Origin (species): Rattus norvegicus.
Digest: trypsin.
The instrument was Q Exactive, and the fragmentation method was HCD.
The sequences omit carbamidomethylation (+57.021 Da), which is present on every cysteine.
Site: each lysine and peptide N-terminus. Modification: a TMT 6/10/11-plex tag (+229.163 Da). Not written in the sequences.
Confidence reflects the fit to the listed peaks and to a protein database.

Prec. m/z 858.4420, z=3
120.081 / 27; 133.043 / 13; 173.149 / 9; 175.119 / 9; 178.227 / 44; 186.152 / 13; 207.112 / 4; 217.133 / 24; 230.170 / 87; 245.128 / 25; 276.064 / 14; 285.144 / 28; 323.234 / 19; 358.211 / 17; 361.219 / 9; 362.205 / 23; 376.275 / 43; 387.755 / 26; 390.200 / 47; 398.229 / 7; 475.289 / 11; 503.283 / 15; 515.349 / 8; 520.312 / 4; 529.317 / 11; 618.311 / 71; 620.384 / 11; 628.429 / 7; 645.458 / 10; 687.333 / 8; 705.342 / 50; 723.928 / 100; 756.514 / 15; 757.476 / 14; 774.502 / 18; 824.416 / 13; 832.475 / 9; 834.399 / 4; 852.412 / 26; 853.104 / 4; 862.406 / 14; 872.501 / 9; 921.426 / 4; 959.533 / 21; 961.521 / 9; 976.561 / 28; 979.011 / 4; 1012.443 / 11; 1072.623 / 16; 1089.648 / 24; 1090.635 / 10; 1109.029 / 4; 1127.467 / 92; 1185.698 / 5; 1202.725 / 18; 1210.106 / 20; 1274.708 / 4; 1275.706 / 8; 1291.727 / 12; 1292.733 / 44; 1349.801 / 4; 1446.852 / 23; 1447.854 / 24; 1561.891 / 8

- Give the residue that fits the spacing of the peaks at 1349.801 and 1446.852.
  Gap 97.051: proline (P), residue mass 97.053.

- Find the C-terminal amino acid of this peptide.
  That is lysine (K).

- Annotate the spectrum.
  y1: 376.275
y3: 645.458
y3++: 323.234
y4: 774.502
y4++: 387.755
y6: 976.561
y7: 1089.648
y8: 1202.725
y9: 1349.801
y10: 1446.852
y10++: 723.928
b1: 390.200
b2: 503.283
b3: 618.311
b4: 705.342
b5: 852.412
b6: 1012.443
b7: 1127.467
y2-NH3: 515.349
y3-NH3: 628.429
y4-NH3: 757.476
y5-NH3: 872.501
y6-NH3: 959.533
y7-NH3: 1072.623
y8-NH3: 1185.698
b4-H2O: 687.333
b5-H2O: 834.399
a1: 362.205
a2: 475.289
a5: 824.416
internal PF-CO: 217.133
internal PF: 245.128
internal CD: 276.064
internal PFL: 358.211
imm(F): 120.081
imm(C(cam)): 133.043
tag ion: 230.170
y10 iso1: 1447.854

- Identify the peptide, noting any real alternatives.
  1) CLDSFCDPFLISDELRK | confident, 99%

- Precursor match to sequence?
  Theoretical m/z = 858.4430, thus error = -1.1 ppm.